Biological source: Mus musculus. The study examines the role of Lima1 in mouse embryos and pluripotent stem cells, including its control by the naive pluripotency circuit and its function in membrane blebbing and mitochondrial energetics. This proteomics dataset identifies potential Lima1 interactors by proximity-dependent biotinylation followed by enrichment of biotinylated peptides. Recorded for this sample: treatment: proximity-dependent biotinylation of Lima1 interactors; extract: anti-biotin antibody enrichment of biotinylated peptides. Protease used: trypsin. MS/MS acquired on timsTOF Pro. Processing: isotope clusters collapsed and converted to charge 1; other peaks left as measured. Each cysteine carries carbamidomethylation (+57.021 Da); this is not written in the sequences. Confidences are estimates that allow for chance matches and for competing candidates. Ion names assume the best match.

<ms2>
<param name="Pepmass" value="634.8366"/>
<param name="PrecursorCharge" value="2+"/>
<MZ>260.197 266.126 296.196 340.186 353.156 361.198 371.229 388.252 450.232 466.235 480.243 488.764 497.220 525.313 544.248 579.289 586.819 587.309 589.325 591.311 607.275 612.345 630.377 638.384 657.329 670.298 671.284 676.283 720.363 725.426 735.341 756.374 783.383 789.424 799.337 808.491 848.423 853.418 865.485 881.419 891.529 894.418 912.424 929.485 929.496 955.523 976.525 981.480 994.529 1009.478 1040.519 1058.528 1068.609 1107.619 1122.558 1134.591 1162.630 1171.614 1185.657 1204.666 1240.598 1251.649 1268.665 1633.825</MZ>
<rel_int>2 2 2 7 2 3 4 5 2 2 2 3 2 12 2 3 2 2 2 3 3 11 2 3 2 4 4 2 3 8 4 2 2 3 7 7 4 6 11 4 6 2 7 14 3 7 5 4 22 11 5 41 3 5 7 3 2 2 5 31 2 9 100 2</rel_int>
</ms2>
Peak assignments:
ion	m/z
y2	260.20
b3	340.19
SHQ internal	353.16
y3-NH3	371.23
y3	388.25
b5-CH4SO	480.24
y4	525.31
b5	544.25
y5	612.35
b6	657.33
y6	725.43
a8	853.42
y8-CH4SO	865.49
b8	881.42
y8	929.49
a9	981.48
y9-CH4SO	994.53
b9	1009.48
y9-H2O	1040.52
y9	1058.53
y10-CH4SO	1107.62
b10	1122.56
y10	1171.61
prec	1268.67
Sequences that fit:
1. PIEGM[+15.9949]LSHQLK 99%
PTMs: oxidation on M5 | Molecular formula: C55H93N15O17S | Calculated monoisotopic mass: 1267.6595 Da | Precursor error: -0.6 ppm | Intensity explained: 64% | Bond coverage: 9 of 10 | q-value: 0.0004 | Protein: Proliferation-associated protein 2G4 (Pa2g4, P50580) | Species: Mus musculus | Residues whose order the peaks leave open: G4-M5